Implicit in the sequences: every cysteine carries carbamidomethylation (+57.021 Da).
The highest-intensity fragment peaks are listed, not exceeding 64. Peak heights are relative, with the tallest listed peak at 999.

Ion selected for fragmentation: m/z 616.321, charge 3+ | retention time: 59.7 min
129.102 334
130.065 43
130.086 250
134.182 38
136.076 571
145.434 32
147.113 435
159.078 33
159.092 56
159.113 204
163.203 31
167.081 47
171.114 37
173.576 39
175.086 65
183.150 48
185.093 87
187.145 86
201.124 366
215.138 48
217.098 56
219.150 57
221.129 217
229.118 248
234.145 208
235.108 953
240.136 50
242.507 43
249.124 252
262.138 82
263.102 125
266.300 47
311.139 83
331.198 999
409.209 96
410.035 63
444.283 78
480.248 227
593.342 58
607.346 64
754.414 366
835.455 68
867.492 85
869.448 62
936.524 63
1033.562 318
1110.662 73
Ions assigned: 147.113 is y1, 234.145 is y2, 331.198 is y3, 444.283 is y4, 607.346 is y5, 754.414 is y6, 867.492 is y7, 229.118 is b2, 129.102 is y1-H2O, 130.086 is y1-NH3, 201.124 is a2, 167.081 is internal PS-H2O, 185.093 is internal PS, 187.145 is internal TL-CO, 215.138 is internal TL, 311.139 is internal FY, 136.076 is imm Y
Possible peptides:
#1 VEGSLEYTTLFYIPSK [0.99]
Molecular formula: C87H131N17O27
Monoisotopic mass: 1845.9400 Da
Backbone bonds with an ion: 8 of 15
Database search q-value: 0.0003
Protein match: Chaperone protein HtpG (htpG, Q9ZMM2)
Location: 273-288
Measured neutral mass: 1845.941 Da

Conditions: Conditions of this sample: organism: Helicobacter pylori. Enzyme: trypsin.